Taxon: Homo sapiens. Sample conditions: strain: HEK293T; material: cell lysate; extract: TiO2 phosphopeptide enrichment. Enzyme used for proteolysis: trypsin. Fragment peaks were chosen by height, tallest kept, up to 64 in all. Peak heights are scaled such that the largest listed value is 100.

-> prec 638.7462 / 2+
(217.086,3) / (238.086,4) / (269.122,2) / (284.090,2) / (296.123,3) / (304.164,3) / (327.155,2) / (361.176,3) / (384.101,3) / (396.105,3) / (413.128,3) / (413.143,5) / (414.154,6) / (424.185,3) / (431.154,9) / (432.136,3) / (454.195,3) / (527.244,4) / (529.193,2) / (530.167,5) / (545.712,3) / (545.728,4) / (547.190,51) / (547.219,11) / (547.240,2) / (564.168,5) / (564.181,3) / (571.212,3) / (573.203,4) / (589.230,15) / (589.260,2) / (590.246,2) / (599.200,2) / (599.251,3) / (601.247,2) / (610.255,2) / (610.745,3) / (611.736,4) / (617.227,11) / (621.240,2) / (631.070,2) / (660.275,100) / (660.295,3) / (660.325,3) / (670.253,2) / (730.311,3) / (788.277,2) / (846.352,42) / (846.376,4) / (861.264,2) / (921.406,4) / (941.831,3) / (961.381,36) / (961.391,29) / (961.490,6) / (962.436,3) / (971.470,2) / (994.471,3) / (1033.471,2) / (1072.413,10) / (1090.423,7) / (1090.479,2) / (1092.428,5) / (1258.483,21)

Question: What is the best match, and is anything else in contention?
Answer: GEEDWLY[+79.9663]ER
Certainty: near certain, 99%

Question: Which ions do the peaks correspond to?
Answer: 304.164 [y2] | 413.128 [b4-H2O] | 413.143 [internal EDW-H2O] | 431.154 [internal EDW] | 530.167 [y3-NH3] | 545.712 [y7++] | 547.190 [y3] | 617.227 [b5] | 660.275 [y4] | 730.311 [b6] | 846.352 [y5] | 961.381 [y6] | 1072.413 [y7-H2O] | 1090.423 [y7]

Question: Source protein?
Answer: Pyridoxine-5'-phosphate oxidase (PNPO, Q9NVS9), residues 250 to 258.

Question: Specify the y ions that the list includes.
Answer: y2, y3, y4, y5, y6 and y7.

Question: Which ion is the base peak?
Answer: The identity of the m/z 660.275 peak is y4: the last 4 residues (LYER), charge 1+.